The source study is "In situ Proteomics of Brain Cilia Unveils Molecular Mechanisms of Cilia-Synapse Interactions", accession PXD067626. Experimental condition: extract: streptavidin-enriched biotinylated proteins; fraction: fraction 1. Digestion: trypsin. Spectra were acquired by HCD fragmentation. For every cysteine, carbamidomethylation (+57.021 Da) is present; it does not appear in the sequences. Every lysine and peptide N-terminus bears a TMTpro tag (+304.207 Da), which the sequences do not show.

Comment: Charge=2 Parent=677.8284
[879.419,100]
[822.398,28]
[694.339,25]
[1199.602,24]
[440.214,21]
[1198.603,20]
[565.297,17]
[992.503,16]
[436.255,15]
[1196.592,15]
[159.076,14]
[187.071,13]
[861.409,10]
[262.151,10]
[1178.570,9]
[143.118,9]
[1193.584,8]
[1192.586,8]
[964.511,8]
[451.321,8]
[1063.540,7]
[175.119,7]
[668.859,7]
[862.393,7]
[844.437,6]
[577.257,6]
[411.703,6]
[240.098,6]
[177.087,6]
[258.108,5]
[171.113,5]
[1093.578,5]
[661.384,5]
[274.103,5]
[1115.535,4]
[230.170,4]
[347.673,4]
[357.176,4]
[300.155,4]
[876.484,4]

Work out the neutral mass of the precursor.
1353.642 Da, calculated as (m/z − 1.00728) × 2.

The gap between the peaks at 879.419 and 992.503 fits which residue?
gap=113.084; residue=leucine or isoleucine (L/I); residue mass=113.084

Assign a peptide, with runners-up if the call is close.
MEEQGLADAS
Estimated confidence: almost certain

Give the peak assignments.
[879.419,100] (b5)
[822.398,28] (b4)
[694.339,25] (b3)
[1199.602,24] (?)
[440.214,21] (?)
[1198.603,20] (?)
[565.297,17] (b2)
[992.503,16] (b6)
[436.255,15] (b1)
[1196.592,15] (?)
[159.076,14] (y2-H2O)
[187.071,13] (internal AD)
[861.409,10] (b5-H2O)
[262.151,10] (?)
[1178.570,9] (b8)
[143.118,9] (internal GL-CO)
[1193.584,8] (?)
[1192.586,8] (?)
[964.511,8] (a6)
[451.321,8] (?)
[1063.540,7] (b7)
[175.119,7] (?)
[668.859,7] (?)
[862.393,7] (b5-NH3)
[844.437,6] (?)
[577.257,6] (?)
[411.703,6] (?)
[240.098,6] (internal EQ-H2O)
[177.087,6] (y2)
[258.108,5] (internal EQ)
[171.113,5] (internal GL)
[1093.578,5] (?)
[661.384,5] (?)
[274.103,5] (y3-H2O)
[1115.535,4] (?)
[230.170,4] (?)
[347.673,4] (?)
[357.176,4] (internal GLAD)
[300.155,4] (internal LAD)
[876.484,4] (?)